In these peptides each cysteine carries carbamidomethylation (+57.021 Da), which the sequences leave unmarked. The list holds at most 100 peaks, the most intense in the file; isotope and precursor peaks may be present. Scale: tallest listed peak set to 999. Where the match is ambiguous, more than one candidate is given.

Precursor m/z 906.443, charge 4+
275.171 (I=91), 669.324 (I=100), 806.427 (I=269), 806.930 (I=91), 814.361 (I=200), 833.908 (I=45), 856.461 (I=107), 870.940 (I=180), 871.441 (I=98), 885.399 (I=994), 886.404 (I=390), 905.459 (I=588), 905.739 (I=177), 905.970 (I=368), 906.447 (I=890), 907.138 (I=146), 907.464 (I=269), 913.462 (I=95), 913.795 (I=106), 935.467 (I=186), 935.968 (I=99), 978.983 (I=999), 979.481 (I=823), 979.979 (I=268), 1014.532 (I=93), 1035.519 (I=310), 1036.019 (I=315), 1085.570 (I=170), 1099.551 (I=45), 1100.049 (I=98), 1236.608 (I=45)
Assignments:
mz,ion
275.17,y2
856.46,y7
1014.53,y9
1085.57,y10
806.43,y16(2+)
870.94,y17(2+)
935.47,y18(2+)
978.98,y19(2+)
1035.52,y20(2+)
1099.55,y21(2+)
913.46,y27(3+)
814.36,b7
885.40,b8
833.91,b16(2+)
906.45,p(4+)
806.93,y16(2+) 13C
871.44,y17(2+) 13C
886.40,b8 13C
913.80,y27(3+) 13C
935.97,y18(2+) 13C
979.48,y19(2+) 13C
979.98,y19(2+) 13C2
1036.02,y20(2+) 13C
1100.05,y21(2+) 13C
ID: MQFQHAAAPGLGSEQLSEEGAEVAVASAPVRNDQK
Match probability: 90%
Mods: none
Calculated mass: 3621.7482 Da
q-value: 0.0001
Protein: Protein translocase subunit SecA (secA, Q88N69)
Residues: 854-888
Species: Pseudomonas putida
Residues the ladder does not order: M1-A7, P9-E14, G20-V25, S27-A28, P29-D33, Q34-K35

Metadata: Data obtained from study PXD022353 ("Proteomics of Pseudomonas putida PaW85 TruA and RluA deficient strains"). The sample was prepared from Pseudomonas putida KT2440. Recorded for this sample: strain: PaW85 (KT2440 isogenic); material: whole cells; genotype: wild type; medium: M9 glucose + casamino acids; time: mid-log phase. The protein sample was treated with trypsin for digestion. Spectra from LTQ Orbitrap XL.